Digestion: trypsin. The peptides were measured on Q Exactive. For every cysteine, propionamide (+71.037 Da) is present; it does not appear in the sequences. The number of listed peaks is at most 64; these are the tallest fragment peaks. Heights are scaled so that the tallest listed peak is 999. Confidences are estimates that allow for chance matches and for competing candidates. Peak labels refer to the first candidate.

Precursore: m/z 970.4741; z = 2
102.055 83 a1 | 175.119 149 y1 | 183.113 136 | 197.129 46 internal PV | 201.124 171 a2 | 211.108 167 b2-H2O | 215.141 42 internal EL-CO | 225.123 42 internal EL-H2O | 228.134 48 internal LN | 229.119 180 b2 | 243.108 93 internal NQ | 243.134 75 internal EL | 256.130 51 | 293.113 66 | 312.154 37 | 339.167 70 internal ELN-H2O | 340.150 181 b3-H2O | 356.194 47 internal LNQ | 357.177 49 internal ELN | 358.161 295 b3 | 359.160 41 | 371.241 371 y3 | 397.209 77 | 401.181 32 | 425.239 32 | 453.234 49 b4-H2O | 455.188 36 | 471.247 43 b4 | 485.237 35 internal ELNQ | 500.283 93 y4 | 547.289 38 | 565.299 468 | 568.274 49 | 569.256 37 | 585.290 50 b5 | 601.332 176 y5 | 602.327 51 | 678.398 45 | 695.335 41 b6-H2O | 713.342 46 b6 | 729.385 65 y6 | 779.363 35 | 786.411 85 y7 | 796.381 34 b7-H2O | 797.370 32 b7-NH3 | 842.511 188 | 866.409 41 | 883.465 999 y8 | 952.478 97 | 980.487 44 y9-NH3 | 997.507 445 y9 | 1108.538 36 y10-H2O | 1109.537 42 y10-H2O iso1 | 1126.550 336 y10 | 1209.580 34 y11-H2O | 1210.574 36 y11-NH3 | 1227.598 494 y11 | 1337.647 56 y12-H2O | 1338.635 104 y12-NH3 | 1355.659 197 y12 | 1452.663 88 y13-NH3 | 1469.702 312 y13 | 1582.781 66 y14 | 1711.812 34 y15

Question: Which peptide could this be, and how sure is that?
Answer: EVELNQTENPGQTEPVR
ID confidence: 99%
Close rivals: -

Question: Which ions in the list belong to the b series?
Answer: b2, b3, b4, b5 and b6.

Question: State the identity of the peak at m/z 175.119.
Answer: m/z 175.119 = y1; the last residue (R), charge 1+.

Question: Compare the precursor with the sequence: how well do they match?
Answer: Error +2.8 ppm vs. calculated m/z 970.4714.

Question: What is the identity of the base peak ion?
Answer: m/z 883.465 is identified as y8, representing the last 8 residues (PGQTEPVR), charge 1+.